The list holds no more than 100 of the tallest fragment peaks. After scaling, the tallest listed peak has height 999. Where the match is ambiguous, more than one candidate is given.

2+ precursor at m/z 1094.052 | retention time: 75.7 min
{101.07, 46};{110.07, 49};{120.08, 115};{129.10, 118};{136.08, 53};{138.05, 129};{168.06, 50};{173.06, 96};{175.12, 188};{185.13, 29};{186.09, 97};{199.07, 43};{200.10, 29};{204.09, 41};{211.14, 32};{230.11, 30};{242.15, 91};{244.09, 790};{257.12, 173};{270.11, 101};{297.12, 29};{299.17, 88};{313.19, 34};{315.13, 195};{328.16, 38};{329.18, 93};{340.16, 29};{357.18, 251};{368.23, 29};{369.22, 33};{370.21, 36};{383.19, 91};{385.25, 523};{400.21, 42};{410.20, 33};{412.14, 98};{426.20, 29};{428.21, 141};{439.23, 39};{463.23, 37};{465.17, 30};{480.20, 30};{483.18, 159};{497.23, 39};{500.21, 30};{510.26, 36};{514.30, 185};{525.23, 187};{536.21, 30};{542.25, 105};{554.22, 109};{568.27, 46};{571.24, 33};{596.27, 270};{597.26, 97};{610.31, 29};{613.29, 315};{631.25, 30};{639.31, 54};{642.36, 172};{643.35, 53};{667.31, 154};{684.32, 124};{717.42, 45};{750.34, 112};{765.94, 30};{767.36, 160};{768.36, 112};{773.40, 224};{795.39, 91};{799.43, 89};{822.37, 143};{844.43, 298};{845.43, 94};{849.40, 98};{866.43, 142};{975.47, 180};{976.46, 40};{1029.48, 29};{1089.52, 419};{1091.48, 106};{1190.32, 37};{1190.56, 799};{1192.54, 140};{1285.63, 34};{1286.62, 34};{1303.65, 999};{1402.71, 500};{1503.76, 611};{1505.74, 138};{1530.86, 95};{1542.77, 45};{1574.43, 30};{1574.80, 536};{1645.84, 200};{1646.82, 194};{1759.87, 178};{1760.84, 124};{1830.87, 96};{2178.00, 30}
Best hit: DGAIANAATVLTNMAMQEPLR
Confidence in the match: 99%
Molecular formula: C91H155N27O31S2
Monoisotopic mass: 2186.0824 Da
Explained intensity: 71%
Protein match: Armadillo repeat-containing protein 3 (ARMC3, Q5W041)
Position in protein: 412-432
Taxon: Homo sapiens
Neutral mass: 2186.089 Da
Stretches of unproven order: D1-G2, P19-L20
Assigned peaks: [(101.07, "imm. Q"), (173.06, "b2"), (175.12, "y1"), (185.13, "int AI"), (186.09, "int AN"), (211.14, "int PL"), (242.15, "int GAI"), (244.09, "b3"), (257.12, "int ANA"), (299.17, "int IAN"), (313.19, "int GAIA"), (328.16, "int ANAA"), (329.18, "a4"), (357.18, "b4"), (368.23, "y3-NH3"), (370.21, "int AIAN"), (385.25, "y3"), (400.21, "a5"), (410.20, "b5-H2O"), (428.21, "b5"), (514.30, "y4"), (525.23, "b6-NH3"), (542.25, "b6"), (596.27, "b7-NH3"), (613.29, "b7"), (642.36, "y5"), (667.31, "b8-NH3"), (684.32, "b8"), (767.36, "b9-H2O"), (768.36, "b9-NH3"), (773.40, "y6"), (844.43, "y7"), (866.43, "b10-H2O"), (975.47, "y8"), (1089.52, "y9"), (1190.56, "y10"), (1285.63, "y11-H2O"), (1286.62, "y11-NH3"), (1303.65, "y11"), (1402.71, "y12"), (1503.76, "y13"), (1574.80, "y14"), (1645.84, "y15"), (1759.87, "y16")]

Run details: The sample comes from Homo sapiens. Sample conditions: material: ejaculated spermatozoa. The sample was digested using trypsin. Fragmentation was done with HCD.